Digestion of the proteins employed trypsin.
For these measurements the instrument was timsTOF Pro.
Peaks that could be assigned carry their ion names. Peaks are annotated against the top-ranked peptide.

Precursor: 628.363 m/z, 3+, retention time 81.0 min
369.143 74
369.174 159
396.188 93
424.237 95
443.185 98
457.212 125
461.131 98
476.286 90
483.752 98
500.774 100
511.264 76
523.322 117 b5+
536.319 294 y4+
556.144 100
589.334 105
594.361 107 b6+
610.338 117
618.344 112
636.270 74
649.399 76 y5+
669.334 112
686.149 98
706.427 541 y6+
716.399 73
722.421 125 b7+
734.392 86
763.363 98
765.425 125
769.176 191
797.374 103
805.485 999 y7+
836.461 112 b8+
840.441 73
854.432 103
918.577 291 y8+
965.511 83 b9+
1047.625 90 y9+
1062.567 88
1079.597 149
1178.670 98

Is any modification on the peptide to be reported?
No modifications to list.

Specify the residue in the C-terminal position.
Residue: arginine (R).

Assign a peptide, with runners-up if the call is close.
LPVVNAQNELVGLITFR (near certain)

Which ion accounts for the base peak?
The annotation at m/z 805.485 is y7+, which stands for the last 7 residues (VGLITFR), charge 1+.

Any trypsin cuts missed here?
Zero missed sites.